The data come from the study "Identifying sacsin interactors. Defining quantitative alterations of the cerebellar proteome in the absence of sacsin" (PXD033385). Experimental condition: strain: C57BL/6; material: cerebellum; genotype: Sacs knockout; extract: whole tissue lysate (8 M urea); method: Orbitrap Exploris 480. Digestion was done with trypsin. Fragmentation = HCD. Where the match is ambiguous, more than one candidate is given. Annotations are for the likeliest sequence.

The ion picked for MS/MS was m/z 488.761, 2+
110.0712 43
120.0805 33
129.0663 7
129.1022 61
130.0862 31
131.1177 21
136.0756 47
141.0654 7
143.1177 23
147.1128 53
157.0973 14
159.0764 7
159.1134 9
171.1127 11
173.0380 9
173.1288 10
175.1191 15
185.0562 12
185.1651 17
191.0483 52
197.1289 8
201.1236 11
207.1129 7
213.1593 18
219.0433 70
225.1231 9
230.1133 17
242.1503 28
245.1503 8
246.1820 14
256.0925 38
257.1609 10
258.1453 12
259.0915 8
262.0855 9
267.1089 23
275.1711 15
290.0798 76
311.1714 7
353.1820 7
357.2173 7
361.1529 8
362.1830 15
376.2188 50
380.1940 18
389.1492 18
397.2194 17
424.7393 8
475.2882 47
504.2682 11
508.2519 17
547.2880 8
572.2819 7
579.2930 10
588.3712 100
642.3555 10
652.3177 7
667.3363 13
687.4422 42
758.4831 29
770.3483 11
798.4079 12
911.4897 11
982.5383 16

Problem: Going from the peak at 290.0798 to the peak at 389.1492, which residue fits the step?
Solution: Between the peaks lies a gap of 99.0694, matching valine (V), for which the residue mass is 99.0684.

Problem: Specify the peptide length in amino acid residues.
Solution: 9 residues.

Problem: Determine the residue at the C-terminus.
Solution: K, that is, lysine.

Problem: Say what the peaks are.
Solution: 147.11 [y1 +K], 275.17 [y2 +Q], 376.22 [y3 +T], 475.29 [y4 +V], 588.37 [y5 +I], 687.44 [y6 +V], 758.48 [y7 +A], 219.04 [b2 +DC], 290.08 [b3 +A], 389.15 [b4 +V], 129.10 [y1-18], 130.09 [y1-17], 257.16 [y2-18], 258.15 [y2-17], 191.05 [a2], 262.09 [a3], 361.15 [a4], 143.12 [internal-AV-28], 171.11 [internal-AV], 173.13 [internal-VT-28], 185.17 [internal-VI-28], 201.12 [internal-VT], 213.16 [internal-VI], 230.11 [internal-TQ]

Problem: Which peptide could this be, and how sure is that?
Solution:
1. DCAVIVTQK | 0.99

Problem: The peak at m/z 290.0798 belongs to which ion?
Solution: m/z 290.0798 is assigned as b3, that is, the first 3 residues (DCA), charge 1+.

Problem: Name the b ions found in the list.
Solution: b2, b3 and b4.